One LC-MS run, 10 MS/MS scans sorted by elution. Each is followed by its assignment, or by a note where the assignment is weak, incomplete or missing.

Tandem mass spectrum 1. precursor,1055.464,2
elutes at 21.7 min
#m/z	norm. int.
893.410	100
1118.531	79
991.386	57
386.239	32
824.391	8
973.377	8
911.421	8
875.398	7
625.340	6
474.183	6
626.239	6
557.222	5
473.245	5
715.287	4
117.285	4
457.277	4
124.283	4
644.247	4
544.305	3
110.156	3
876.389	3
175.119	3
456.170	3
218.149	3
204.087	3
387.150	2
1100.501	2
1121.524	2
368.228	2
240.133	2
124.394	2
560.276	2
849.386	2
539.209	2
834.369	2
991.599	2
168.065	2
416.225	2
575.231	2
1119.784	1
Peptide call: unknown

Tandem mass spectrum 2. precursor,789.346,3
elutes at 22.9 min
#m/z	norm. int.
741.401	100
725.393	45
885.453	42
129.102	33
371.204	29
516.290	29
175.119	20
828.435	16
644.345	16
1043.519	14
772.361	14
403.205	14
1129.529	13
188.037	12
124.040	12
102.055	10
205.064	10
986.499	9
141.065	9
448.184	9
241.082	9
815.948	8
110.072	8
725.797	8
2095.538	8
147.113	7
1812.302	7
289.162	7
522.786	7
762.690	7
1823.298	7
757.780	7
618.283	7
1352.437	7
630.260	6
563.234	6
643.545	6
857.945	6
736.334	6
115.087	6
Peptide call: GM[Oxidation]KDDKEEEEDGTGSPQLNNR with an M+1 precursor, probability 99%
Cleavages seen: 12 of 20
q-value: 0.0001
Peak annotations: 741.401 -> y6, 885.453 -> y8, 371.204 -> y6++, 516.290 -> y4, 175.119 -> y1, 828.435 -> y7, 644.345 -> y5, 1043.519 -> y10, 403.205 -> y3, 102.055 -> imm. E, 205.064 -> b2, 986.499 -> y9, 141.065 -> b2-CH4SO, 448.184 -> b4, 289.162 -> y2

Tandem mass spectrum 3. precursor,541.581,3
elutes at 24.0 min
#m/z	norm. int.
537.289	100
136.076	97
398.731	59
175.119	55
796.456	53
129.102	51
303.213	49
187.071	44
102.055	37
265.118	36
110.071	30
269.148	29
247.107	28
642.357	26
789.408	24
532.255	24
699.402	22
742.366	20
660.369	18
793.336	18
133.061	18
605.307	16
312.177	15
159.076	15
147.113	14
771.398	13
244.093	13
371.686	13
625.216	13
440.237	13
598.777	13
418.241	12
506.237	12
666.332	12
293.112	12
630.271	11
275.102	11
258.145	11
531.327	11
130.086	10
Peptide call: DQEKEYYEPQHR with an M+1 precursor, probability 99%
Cleavages seen: 8 of 11
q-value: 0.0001
Peak annotations: 537.289 -> y4, 136.076 -> imm. Y, 175.119 -> y1, 102.055 -> imm. E, 110.071 -> imm. H, 269.148 -> y4++, 793.336 -> b6, 312.177 -> y2, 244.093 -> b2, 440.237 -> y3, 666.332 -> y5, 630.271 -> b5

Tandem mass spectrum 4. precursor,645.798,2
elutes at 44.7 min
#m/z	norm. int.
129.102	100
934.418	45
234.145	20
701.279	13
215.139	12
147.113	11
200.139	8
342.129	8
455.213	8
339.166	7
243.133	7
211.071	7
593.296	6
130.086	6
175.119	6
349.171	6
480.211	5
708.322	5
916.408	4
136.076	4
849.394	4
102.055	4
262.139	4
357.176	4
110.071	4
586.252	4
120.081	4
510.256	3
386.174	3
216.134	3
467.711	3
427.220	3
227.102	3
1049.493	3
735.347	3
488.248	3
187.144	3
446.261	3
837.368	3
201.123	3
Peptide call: [Formyl]-EAKPEDLMDSK, probability 80%
Peak annotations: 129.102 -> y1-H2O, 934.418 -> y8, 234.145 -> y2, 701.279 -> internal PEDLMD, 147.113 -> y1, 342.129 -> internal PED, 455.213 -> internal PEDL, 339.166 -> b3-H2O, 211.071 -> b2-H2O, 593.296 -> y5, 130.086 -> y1-NH3, 349.171 -> y3, 480.211 -> y4, 708.322 -> y6, 916.408 -> y8-H2O, 102.055 -> imm. E, 357.176 -> b3, 586.252 -> internal PEDLM, 216.134 -> y2-H2O, 467.711 -> y8++, 837.368 -> y7

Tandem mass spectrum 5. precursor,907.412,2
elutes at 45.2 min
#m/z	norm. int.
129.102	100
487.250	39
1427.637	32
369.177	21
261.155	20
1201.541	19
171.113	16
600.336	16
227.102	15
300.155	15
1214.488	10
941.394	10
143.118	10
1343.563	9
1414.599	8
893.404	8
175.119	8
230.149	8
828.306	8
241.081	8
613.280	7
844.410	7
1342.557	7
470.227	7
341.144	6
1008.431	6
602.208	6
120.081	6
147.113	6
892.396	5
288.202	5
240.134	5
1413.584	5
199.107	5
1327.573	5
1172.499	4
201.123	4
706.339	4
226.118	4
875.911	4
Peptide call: [Formyl]-ETKPEPMEEDLPENK, probability 80% or ET[Formyl]KPEPMEEDLPENK, probability 5%
Peak annotations (top candidate): 129.102 -> y1-H2O, 487.250 -> y4, 1427.637 -> y12, 369.177 -> b3-H2O, 261.155 -> y2, 1201.541 -> y10, 600.336 -> y5, 227.102 -> internal PE, 1214.488 -> b10, 230.149 -> internal TK, 241.081 -> b2-H2O, 613.280 -> b5, 844.410 -> y7, 470.227 -> y4-NH3, 341.144 -> internal PEN, 147.113 -> y1, 199.107 -> internal PE-CO, 1327.573 -> b11

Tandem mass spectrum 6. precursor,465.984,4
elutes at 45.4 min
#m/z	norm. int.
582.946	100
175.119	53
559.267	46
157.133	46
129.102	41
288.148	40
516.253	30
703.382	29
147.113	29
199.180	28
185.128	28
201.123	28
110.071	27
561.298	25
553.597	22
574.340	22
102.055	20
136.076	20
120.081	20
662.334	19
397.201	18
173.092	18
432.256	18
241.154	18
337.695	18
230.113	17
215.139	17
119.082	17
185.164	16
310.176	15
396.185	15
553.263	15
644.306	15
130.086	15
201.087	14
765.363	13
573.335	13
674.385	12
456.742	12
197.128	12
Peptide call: IAELEDRLESEERDR with an M+1 precursor, probability 98%
Cleavages seen: 7 of 14
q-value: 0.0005
Peak annotations: 582.946 -> y14+++, 175.119 -> y1, 559.267 -> y13+++, 157.133 -> a2, 288.148 -> y4++, 516.253 -> y12+++, 185.128 -> b2, 102.055 -> imm. E, 397.201 -> y9+++, 173.092 -> internal AE-CO, 396.185 -> y6++, 644.306 -> y10-NH3++, 201.087 -> internal AE, 765.363 -> y12-NH3++

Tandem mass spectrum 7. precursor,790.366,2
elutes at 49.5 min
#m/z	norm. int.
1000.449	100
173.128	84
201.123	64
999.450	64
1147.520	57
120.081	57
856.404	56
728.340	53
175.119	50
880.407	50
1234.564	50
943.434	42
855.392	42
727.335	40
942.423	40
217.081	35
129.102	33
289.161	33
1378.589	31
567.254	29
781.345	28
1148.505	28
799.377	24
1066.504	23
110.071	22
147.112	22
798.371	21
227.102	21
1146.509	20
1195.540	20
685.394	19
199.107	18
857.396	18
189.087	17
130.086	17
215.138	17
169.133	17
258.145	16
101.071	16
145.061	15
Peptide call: SEAPESVVVDYN[Deamidated]NR, probability 70% or SEAPESVVVDYNN[Deamidated]R, probability 25%
Peak annotations (top candidate): 175.119 -> y1, 880.407 -> y7, 217.081 -> b2, 289.161 -> y2, 567.254 -> y4, 781.345 -> y6, 799.377 -> b8, 1066.504 -> y9, 1195.540 -> y10, 189.087 -> a2

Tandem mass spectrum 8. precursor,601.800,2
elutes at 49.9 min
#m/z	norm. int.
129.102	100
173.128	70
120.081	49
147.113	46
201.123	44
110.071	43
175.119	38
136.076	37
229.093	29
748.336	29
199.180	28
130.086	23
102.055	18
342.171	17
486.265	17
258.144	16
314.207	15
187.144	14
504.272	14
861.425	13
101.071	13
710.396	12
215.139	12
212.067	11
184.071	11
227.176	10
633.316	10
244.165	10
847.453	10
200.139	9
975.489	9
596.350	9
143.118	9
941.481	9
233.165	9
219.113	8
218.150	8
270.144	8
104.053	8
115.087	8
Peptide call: NNLLN[Deamidated]EDLEK, probability 99%
Cleavages seen: 6 of 9
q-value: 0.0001
Peak annotations: 129.102 -> y1-H2O, 147.113 -> y1, 229.093 -> b2, 748.336 -> y6, 130.086 -> y1-NH3, 102.055 -> imm. E, 342.171 -> b3, 486.265 -> y4-H2O, 258.144 -> y2-H2O, 504.272 -> y4, 861.425 -> y7, 212.067 -> b2-NH3, 633.316 -> y5

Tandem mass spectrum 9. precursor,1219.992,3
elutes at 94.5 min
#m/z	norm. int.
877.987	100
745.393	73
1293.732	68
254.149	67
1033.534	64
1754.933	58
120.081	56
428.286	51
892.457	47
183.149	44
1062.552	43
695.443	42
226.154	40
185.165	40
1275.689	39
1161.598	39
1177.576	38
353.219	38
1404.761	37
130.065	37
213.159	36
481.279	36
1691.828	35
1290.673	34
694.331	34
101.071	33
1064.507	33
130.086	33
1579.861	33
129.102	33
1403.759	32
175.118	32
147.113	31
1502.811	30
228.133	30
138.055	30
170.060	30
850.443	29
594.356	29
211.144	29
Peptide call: IGGQGSGHVVAVDLQAMAPLPGVVQIQGDITQLSTAK with an M+2 precursor, probability 90%
Cleavages seen: 12 of 36
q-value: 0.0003
Peak annotations: 877.987 -> y17++, 745.393 -> b16++, 254.149 -> internal PGV, 1033.534 -> y10, 1754.933 -> y17, 892.457 -> b10, 1062.552 -> b12, 1161.598 -> y11, 1177.576 -> b13, 353.219 -> internal PGVV, 1691.828 -> b18, 1290.673 -> b14, 694.331 -> b8, 101.071 -> imm. Q, 130.086 -> y1-NH3, 129.102 -> y1-H2O, 147.113 -> y1, 228.133 -> b3, 594.356 -> internal PGVVQI

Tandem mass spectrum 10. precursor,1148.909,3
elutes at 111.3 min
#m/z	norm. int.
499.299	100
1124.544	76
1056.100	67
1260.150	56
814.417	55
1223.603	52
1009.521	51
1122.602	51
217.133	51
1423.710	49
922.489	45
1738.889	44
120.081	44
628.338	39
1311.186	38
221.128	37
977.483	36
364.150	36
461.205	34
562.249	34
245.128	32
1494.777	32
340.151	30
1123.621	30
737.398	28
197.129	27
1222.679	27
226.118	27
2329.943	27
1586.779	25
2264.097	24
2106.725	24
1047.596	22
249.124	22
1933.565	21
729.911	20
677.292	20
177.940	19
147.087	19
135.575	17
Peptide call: TFDPFSETPVDGVIAATC[Carbamidomethyl]SVQVISGQFLSDKK with an M+1 precursor, probability 60%
Peak annotations: 1260.150 -> y24++, 1009.521 -> y9, 1122.602 -> y10, 922.489 -> y8, 120.081 -> imm. F, 221.128 -> a2, 364.150 -> b3, 461.205 -> b4, 562.249 -> internal PFSET, 249.124 -> b2, 677.292 -> b6-H2O

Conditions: The sample was prepared from Homo sapiens. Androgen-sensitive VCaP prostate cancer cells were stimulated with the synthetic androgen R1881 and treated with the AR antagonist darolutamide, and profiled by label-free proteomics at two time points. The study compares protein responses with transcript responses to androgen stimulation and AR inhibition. Recorded for this sample: strain: VCaP; material: prostate cancer cell line. Proteolysis was carried out with trypsin. MS/MS on Q Exactive Plus, fragmentation by HCD.